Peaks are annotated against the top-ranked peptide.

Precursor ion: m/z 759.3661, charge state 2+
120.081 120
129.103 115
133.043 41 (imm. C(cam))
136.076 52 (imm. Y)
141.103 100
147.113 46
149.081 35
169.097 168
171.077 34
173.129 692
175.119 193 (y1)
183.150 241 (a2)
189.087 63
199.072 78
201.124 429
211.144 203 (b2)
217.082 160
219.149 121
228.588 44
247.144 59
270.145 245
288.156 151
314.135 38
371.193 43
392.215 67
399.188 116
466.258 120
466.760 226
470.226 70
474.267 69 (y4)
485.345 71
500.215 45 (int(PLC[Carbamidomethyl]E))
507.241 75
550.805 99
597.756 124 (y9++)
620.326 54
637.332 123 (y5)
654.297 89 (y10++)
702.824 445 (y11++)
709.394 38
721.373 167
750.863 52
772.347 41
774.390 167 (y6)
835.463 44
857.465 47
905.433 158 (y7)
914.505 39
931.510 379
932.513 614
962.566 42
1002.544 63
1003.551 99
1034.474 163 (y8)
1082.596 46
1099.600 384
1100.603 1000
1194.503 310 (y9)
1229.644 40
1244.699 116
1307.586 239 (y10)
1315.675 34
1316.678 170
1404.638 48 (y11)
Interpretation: LPLC[Carbamidomethyl]EMHYALDR
Assignment confidence: confident
PTMs: carbamidomethylation on C4; Monoisotopic mass: 1516.7167 Da; Precursor mass error: +0.7 ppm; Matched intensity: 28%; Protein: Probable helicase with zinc finger domain (HELZ, P42694); Organism: Homo sapiens; Neutral mass: 1516.718 Da; Residues the ladder does not order: A9-D11

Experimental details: Sample organism: Homo sapiens. Recorded for this sample: material: stress granule immunoprecipitate; genotype: FUS P525L; treatment: anti-GFP pull-down (GFP-G3BP1); stress: sodium arsenite 0.5 mM. Protease for the digest: trypsin. The fragmentation method was HCD, and the measurements were made on Orbitrap Exploris 480.